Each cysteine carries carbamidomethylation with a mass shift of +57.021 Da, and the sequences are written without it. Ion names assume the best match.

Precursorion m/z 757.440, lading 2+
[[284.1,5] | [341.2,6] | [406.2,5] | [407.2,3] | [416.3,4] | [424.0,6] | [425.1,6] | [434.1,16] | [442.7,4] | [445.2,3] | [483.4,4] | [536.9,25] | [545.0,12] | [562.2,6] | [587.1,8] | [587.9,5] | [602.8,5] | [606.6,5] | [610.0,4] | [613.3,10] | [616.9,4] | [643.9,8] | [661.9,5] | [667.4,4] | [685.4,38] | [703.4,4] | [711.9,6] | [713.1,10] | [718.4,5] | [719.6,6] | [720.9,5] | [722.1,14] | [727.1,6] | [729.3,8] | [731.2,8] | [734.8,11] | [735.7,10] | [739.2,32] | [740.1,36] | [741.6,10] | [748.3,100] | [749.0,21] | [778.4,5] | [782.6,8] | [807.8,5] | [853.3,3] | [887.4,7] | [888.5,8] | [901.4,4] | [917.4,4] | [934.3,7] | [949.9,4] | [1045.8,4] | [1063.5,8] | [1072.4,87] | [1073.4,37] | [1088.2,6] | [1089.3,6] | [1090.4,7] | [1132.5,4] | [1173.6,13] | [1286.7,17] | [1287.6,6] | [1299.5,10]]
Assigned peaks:
- y4, 434.1
- y5, 562.2
- y7, 718.4
- y9, 888.5
- y11, 1072.4
- y11 2+, 536.9
- y12, 1173.6
- y12 2+, 587.1
- y13, 1286.7
- y13 2+, 643.9
- b3, 341.2
- b9, 853.3
- b4-NH3, 425.1
- b8-H2O, 778.4
- b11-NH3, 1063.5
- precursor-H2O 2+, 748.3
- y11 isotope, 1073.4
- y13 isotope, 1287.6
Suggested sequence: QVLTPSGLGVQPSPK[Label:13C(6)] (0.98)
PTMs: a heavy SILAC label on K15
Monoisotopic mass: 1512.8607 Da
Intensity explained: 48%
Backbone bonds with an ion: 8 of 14
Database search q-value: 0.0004
From protein: Kelch domain-containing protein 4 (Klhdc4, Q921I2)
Species: Mus musculus
Observed mass: 1512.865 Da
Order taken from the database: Q1-V2, P5-S6, G7-L8, P12-K15

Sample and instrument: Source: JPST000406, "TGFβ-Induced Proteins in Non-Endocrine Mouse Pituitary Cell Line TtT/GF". Sampled organism(s): Mus musculus. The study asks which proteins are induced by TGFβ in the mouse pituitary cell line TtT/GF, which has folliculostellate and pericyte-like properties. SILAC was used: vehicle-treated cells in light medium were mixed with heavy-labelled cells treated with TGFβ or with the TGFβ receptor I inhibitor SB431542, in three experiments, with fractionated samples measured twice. Recorded for this sample: strain: TtT/GF; material: cultured cells; silac mix: vehicle (light) and SB431542 TGFβ receptor I inhibitor (heavy); fraction: fraction 21. Enzyme: trypsin. Recorded on LTQ Orbitrap. The fragment scans are low resolution (about ±0.5 m/z).